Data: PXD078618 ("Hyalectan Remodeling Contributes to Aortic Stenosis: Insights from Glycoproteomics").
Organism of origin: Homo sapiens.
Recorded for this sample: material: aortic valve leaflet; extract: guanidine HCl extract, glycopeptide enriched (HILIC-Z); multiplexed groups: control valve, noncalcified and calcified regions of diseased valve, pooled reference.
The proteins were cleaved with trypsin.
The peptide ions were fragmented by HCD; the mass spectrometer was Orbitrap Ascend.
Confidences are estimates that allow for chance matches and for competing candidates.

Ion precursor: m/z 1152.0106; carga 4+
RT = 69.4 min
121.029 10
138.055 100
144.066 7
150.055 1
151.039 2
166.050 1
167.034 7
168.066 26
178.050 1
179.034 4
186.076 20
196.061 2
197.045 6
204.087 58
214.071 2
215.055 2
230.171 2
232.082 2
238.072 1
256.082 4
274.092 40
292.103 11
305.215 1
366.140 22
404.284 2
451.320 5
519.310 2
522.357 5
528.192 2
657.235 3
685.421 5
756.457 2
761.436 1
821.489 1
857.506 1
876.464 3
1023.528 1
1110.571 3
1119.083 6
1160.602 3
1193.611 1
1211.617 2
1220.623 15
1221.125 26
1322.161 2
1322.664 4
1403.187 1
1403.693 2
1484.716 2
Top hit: (tmtpro)-VDLEDFENNTAYAK(tmtpro) plus an N-glycan near 2368 Da; its composition is open
Chance of being right: 0.90
Runners-up: none
Measured neutral mass: 4604.013 Da
Annotated peaks: 138.055 HexNAc fragment, 144.066 HexNAc fragment, 168.066 HexNAc-2H2O, 186.076 HexNAc-H2O, 204.087 HexNAc, 274.092 NeuAc-H2O, 292.103 NeuAc, 305.215 intact tag, 366.140 HexHexNAc, 404.284 b1, 451.320 y1, 519.310 b2, 522.357 y2, 528.192 Hex2HexNAc, 657.235 HexHexNAcNeuAc, 685.421 y3, 756.457 y4, 761.436 b4, 857.506 y5, 876.464 b5, 1023.528 b6, 1119.083 Y0++, 1220.623 Y1++, 1221.125 Y1++ isotope, 1322.161 Y2++, 1322.664 Y2++ isotope, 1403.187 Y3++, 1403.693 Y3++ isotope